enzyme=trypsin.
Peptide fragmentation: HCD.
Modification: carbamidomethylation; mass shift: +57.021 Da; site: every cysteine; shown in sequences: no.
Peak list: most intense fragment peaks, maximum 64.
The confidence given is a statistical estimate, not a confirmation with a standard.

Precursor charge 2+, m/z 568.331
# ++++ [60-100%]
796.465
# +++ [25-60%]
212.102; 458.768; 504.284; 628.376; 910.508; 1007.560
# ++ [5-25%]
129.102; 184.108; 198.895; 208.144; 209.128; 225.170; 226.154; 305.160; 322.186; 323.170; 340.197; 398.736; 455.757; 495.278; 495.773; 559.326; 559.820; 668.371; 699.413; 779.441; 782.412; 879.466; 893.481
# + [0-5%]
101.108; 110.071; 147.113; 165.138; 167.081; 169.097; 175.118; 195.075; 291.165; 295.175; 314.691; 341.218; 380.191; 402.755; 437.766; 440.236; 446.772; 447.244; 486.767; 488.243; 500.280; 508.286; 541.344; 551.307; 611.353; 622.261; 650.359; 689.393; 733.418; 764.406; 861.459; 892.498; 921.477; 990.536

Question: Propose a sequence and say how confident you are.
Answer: KPNPAPLRDK - 99%

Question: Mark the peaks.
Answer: a1+ at 101.11, y1-H2O+ at 129.10, y1+ at 147.11, internal PA at 169.10, internal PN-CO at 184.11, b2-H2O+ at 208.14, b2-NH3+ at 209.13, internal PN at 212.10, b2+ at 226.15, y5++ at 314.69, b3-H2O+ at 322.19, b3-NH3+ at 323.17, b3+ at 340.20, internal PNPA at 380.19, y7++ at 398.74, b8++ at 437.77, y8-NH3++ at 447.24, y8++ at 455.76, b9-NH3++ at 486.77, b9++ at 495.28, y9-NH3++ at 495.77, y9++ at 504.28, b5+ at 508.29, prec-H2O++ at 559.33, prec-NH3++ at 559.82, y5-NH3+ at 611.35, y5+ at 628.38, internal PAPLRD at 650.36, y6+ at 699.41, y7-NH3+ at 779.44, y7+ at 796.47, y8-H2O+ at 892.50, y8-NH3+ at 893.48, y8+ at 910.51, y9-NH3+ at 990.54, y9+ at 1007.56

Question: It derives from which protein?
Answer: Tudor domain-containing protein 7 (TDRD7, Q8NHU6), residues 137 to 146.

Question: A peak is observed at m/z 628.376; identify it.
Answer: The peak at m/z 628.376 is y5+: the last 5 residues (PLRDK), charge 1+.

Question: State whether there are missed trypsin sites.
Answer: The enzyme failed to cut after R8, giving a count of 1.

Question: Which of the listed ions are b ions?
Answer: b2, b3, b5, b8 and b9.